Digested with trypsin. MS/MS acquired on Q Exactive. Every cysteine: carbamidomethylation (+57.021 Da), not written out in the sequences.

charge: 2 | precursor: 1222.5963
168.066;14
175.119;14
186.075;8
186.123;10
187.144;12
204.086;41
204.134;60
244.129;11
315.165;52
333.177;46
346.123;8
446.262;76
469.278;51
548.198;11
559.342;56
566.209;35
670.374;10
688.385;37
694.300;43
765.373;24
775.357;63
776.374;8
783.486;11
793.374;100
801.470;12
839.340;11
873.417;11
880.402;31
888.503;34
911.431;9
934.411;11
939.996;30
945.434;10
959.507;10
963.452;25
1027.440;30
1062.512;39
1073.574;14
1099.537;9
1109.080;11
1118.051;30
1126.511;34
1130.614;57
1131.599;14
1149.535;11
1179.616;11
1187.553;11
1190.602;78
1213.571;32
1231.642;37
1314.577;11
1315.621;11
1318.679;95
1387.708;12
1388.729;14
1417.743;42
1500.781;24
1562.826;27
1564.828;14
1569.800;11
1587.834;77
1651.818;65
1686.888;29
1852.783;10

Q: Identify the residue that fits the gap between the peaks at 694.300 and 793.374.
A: A residue mass of 99.068, that of valine (V), matches the observed gap of 99.074.

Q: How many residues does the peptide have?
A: The peptide has 24 residues.

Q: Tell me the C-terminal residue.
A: It is lysine (K).

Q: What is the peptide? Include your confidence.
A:
- YGTEDKVSM(ox)VSTGGGASLELLEGK (0.99)

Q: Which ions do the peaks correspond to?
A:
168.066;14 n/a
175.119;14 n/a
186.075;8 n/a
186.123;10 y2-H2O
187.144;12 n/a
204.086;41 n/a
204.134;60 y2
244.129;11 internal DK
315.165;52 y3-H2O
333.177;46 y3
346.123;8 internal TED
446.262;76 y4
469.278;51 n/a
548.198;11 b5-H2O
559.342;56 y5
566.209;35 b5
670.374;10 y6-H2O
688.385;37 y6
694.300;43 b6
765.373;24 a7
775.357;63 b7-H2O
776.374;8 n/a
783.486;11 n/a
793.374;100 b7
801.470;12 y7
839.340;11 n/a
873.417;11 n/a
880.402;31 b8
888.503;34 y8
911.431;9 n/a
934.411;11 b19-H2O^2
939.996;30 y19^2
945.434;10 n/a
959.507;10 n/a
963.452;25 n/a
1027.440;30 b9
1062.512;39 b10-CH4SO
1073.574;14 y11
1099.537;9 n/a
1109.080;11 n/a
1118.051;30 n/a
1126.511;34 b10
1130.614;57 y12
1131.599;14 n/a
1149.535;11 b23^2
1179.616;11 n/a
1187.553;11 n/a
1190.602;78 precursor-CH4SO^2
1213.571;32 precursor-H2O^2
1231.642;37 y13
1314.577;11 b12
1315.621;11 n/a
1318.679;95 y14
1387.708;12 n/a
1388.729;14 n/a
1417.743;42 y15
1500.781;24 y16-CH4SO
1562.826;27 n/a
1564.828;14 n/a
1569.800;11 n/a
1587.834;77 n/a
1651.818;65 y17
1686.888;29 y18-CH4SO
1852.783;10 n/a

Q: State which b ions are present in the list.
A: b5, b6, b7, b8, b9, b10, b12 and b23.

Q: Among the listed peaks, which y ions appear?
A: y2, y3, y4, y5, y6, y7, y8, y11, y12, y13, y14, y15, y17 and y19.

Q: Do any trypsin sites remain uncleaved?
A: Uncut after K6; total 1.